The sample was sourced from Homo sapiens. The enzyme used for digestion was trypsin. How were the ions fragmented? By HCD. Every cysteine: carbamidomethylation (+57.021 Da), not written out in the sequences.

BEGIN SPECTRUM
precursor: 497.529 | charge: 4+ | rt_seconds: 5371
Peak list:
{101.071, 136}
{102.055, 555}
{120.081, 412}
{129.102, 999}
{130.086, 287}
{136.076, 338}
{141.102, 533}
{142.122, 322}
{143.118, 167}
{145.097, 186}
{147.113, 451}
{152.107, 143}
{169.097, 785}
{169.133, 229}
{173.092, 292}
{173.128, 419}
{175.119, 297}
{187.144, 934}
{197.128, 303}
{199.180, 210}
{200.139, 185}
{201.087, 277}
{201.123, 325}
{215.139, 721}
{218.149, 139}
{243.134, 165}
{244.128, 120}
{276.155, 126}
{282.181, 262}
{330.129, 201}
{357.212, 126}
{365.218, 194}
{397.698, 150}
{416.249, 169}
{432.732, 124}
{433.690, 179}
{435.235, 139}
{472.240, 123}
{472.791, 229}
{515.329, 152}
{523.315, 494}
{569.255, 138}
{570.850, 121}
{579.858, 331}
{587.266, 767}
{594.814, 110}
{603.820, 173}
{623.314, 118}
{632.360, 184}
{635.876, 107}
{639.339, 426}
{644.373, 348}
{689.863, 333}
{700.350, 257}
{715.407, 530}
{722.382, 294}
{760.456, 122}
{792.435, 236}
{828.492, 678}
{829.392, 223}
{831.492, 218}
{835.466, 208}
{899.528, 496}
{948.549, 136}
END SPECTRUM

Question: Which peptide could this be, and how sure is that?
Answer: KDIDDLELTLAKVEKEK (0.99)

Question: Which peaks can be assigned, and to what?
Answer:
E immonium	102.06
y1-H2O	129.10
y1-NH3	130.09
y1	147.11
b2	244.13
y2	276.16
b3	357.21
y7++	416.25
b4	472.24
y8++	472.79
y9++	523.32
b5-H2O	569.26
y10-H2O++	570.85
y10++	579.86
b5	587.27
y5	632.36
y11++	644.37
b6	700.35
y6	760.46
b14++	792.44
b7	829.39
y7	831.49

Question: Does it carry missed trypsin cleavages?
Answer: The peptide has 3, after K1, K12 and K15.

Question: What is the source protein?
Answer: Myosin-2 (MYH2, Q9UKX2), residues 958 to 974 (not unique: other genes encoding it, 5).

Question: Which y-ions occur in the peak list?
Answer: y1, y2, y5, y6, y7, y8, y9, y10 and y11.